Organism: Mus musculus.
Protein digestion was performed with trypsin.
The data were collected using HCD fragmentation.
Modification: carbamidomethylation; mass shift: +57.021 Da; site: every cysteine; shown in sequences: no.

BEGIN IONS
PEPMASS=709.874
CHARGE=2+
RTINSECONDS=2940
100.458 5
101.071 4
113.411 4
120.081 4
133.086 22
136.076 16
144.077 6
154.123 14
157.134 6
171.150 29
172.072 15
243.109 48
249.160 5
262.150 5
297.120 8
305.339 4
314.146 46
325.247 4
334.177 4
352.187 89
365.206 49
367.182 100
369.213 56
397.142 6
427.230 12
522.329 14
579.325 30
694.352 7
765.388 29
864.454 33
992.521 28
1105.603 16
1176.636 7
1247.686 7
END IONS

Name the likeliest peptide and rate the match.
[Carbamyl]-QAALQVADGFISR
Estimated confidence: 90%
Could also be: none found

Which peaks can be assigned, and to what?
m/z 243.109: b2
m/z 314.146: b3
m/z 864.454: y8
m/z 579.325: y5
m/z 765.388: y7
m/z 992.521: y9
m/z 1105.603: y10
m/z 172.072: b1
m/z 427.230: b4
m/z 297.120: b3-NH3
m/z 1176.636: y11
m/z 694.352: y6
m/z 1247.686: y12
m/z 144.077: a1
m/z 262.150: y2
m/z 120.081: immonium F
m/z 101.071: immonium Q